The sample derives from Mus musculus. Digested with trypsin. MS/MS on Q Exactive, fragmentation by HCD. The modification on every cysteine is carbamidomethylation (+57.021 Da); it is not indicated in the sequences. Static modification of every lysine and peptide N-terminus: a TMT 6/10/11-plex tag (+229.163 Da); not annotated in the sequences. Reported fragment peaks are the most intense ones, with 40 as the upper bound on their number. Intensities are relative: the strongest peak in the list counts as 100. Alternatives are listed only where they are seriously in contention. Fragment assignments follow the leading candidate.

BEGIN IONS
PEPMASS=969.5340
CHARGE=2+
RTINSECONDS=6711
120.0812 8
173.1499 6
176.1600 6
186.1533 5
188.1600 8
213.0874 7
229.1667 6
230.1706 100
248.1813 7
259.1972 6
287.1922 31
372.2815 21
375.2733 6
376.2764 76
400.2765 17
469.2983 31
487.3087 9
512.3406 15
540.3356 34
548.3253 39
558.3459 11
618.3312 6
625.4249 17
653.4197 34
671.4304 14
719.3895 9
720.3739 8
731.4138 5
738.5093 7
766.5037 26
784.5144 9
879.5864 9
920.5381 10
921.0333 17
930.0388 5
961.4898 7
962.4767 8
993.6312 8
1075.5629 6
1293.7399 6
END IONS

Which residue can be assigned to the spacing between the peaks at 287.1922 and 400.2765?
Delta = 113.0843; match: leucine or isoleucine (L/I) (residue mass 113.0841).

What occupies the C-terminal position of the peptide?
Lysine (K).

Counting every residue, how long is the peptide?
It contains 14 residues.

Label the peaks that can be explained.
376.2764 → y1 +K
548.3253 → y3 +GD
719.3895 → y5 +GN
961.4898 → y7 +NQ
287.1922 → b1 +G
400.2765 → b2 +I
469.2983 → b3-H3PO4
540.3356 → b4-H3PO4
653.4197 → b5-H3PO4
766.5037 → b6-H3PO4
879.5864 → b7-H3PO4
993.6312 → b8-H3PO4
259.1972 → a1
372.2815 → a2
920.5381 → precursor-H3PO4^2
230.1706 → whole tag
921.0333 → precursor-H3PO4^2 M+1

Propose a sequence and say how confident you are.
1) GIS(ph)ALLLNQGNGDK	near certain, 99%

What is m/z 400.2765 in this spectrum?
Peak m/z 400.2765 -> b2: the first 2 residues (GI), charge 1+.

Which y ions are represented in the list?
y1, y3, y5 and y7.

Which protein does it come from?
Sodium/calcium exchanger 2 (Slc8a2, Q8K596), residues 620 to 633 (shared; other genes: 1).

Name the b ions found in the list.
b1 and b2.